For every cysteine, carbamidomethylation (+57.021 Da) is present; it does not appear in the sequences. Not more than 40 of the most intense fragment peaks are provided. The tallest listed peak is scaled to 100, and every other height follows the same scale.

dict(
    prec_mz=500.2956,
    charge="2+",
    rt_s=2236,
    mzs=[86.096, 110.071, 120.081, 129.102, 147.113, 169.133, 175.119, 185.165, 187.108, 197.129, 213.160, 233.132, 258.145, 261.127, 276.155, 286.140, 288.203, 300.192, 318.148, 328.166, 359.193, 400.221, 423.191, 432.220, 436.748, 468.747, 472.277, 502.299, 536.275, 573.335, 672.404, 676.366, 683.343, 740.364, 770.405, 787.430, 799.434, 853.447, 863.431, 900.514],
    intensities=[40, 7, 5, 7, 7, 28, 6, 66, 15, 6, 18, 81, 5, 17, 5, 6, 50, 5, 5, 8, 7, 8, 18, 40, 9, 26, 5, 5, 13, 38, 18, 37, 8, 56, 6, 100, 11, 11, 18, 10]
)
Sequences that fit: {"VLDVAVDLR": 0.99}
Chemical formula: C44H78N12O14 | Matched intensity: 44% | Cleavages seen: 7 of 8 | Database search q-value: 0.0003 | Neutral mass: 998.577 Da
Annotated peaks: y7 = 787.430; a2 = 185.165; y2 = 288.203; imm L/I = 86.096; y5 = 573.335; b2 = 213.160; y6 = 672.404; y8 = 900.514; y7-NH3 = 770.405; DVA internal = 286.140; y1 = 175.119; a3 = 300.192; y4 = 502.299
Apparently also in the isolation window: M[Oxidation]LGFLM[Oxidation]EK, 2+, precursor 500.75. Ions: y1 = 147.113; b2 = 261.127; y2 = 276.155; b3 = 318.148; y3 = 423.191; y4 = 536.275; y5 = 683.343; y6 = 740.364; y7 = 853.447

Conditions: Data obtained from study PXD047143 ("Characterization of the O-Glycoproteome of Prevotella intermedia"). Organism: Prevotella intermedia ATCC 25611 = DSM 20706. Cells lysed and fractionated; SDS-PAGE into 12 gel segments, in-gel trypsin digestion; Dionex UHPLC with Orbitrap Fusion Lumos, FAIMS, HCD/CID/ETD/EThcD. The sample: strain: ATCC 25611. Peptides were produced with trypsin as the protease. The spectra come from Orbitrap Fusion Lumos, and fragmentation was by HCD.